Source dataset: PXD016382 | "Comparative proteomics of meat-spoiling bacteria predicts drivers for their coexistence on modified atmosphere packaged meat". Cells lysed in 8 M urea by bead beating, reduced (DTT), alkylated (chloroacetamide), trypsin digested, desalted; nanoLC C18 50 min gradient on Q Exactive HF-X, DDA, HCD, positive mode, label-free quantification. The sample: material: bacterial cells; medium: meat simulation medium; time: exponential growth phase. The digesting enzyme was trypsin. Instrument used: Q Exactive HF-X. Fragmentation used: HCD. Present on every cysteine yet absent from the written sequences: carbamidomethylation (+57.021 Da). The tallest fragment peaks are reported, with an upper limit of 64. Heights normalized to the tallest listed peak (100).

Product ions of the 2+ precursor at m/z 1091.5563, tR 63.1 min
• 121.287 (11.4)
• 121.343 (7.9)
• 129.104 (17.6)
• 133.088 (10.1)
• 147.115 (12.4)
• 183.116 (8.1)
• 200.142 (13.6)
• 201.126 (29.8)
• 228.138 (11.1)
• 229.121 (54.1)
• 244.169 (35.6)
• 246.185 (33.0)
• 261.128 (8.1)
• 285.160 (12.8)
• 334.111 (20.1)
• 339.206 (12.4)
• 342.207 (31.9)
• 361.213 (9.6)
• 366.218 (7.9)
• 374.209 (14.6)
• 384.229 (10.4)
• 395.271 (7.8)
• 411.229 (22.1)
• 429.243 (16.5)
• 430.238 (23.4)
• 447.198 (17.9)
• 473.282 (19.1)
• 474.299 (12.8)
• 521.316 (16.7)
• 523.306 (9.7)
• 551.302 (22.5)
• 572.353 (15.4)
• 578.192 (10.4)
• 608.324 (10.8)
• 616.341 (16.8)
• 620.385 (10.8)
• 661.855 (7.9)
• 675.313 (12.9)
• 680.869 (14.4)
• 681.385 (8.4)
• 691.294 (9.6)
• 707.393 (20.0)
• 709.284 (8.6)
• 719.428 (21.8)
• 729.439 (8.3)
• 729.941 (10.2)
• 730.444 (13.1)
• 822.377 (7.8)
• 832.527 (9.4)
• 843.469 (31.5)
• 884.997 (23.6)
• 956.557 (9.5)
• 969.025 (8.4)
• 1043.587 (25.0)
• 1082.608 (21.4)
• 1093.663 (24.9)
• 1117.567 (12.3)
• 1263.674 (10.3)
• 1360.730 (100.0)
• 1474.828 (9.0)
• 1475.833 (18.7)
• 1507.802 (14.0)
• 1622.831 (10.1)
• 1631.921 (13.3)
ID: DLISMDFPGYSIGGLSVGEPK
Confidence: near certain, 99%
Modified residues: none | Calculated mass: 2181.0664 Da | Error: +14.5 ppm | Cleavages seen: 14 of 20 | Protein match: Queuine tRNA-ribosyltransferase (tgt, A0A2R8A231) | Location: 207-227 | Neutral mass: 2181.098 Da
Peak identities:
• 121.287 (11.4) unknown
• 121.343 (7.9) unknown
• 129.104 (17.6) y1-H2O
• 133.088 (10.1) unknown
• 147.115 (12.4) y1
• 183.116 (8.1) unknown
• 200.142 (13.6) unknown
• 201.126 (29.8) a2
• 228.138 (11.1) int(IGG)
• 229.121 (54.1) b2
• 244.169 (35.6) y2
• 246.185 (33.0) unknown
• 261.128 (8.1) unknown
• 285.160 (12.8) unknown
• 334.111 (20.1) int(SMD)
• 339.206 (12.4) unknown
• 342.207 (31.9) b3
• 361.213 (9.6) unknown
• 366.218 (7.9) unknown
• 374.209 (14.6) unknown
• 384.229 (10.4) unknown
• 395.271 (7.8) unknown
• 411.229 (22.1) b4-H2O
• 429.243 (16.5) b4
• 430.238 (23.4) y4
• 447.198 (17.9) int(ISMD)
• 473.282 (19.1) unknown
• 474.299 (12.8) unknown
• 521.316 (16.7) unknown
• 523.306 (9.7) unknown
• 551.302 (22.5) unknown
• 572.353 (15.4) unknown
• 578.192 (10.4) unknown
• 608.324 (10.8) unknown
• 616.341 (16.8) y6
• 620.385 (10.8) unknown
• 661.855 (7.9) unknown
• 675.313 (12.9) b6
• 680.869 (14.4) y14^2
• 681.385 (8.4) unknown
• 691.294 (9.6) unknown
• 707.393 (20.0) unknown
• 709.284 (8.6) unknown
• 719.428 (21.8) unknown
• 729.439 (8.3) unknown
• 729.941 (10.2) unknown
• 730.444 (13.1) unknown
• 822.377 (7.8) b7
• 832.527 (9.4) unknown
• 843.469 (31.5) y9
• 884.997 (23.6) unknown
• 956.557 (9.5) y10
• 969.025 (8.4) unknown
• 1043.587 (25.0) y11
• 1082.608 (21.4) unknown
• 1093.663 (24.9) unknown
• 1117.567 (12.3) unknown
• 1263.674 (10.3) y13
• 1360.730 (100.0) y14
• 1474.828 (9.0) unknown
• 1475.833 (18.7) unknown
• 1507.802 (14.0) y15
• 1622.831 (10.1) y16
• 1631.921 (13.3) unknown
Likely also present: VSGGLHGVGSSVVNALSSVLDVK, 2+, precursor 1091.12. Ions: y2 246.185, y3 361.213, y4 474.299, b6 551.302, b7 608.324, b8 707.393, y15 1474.828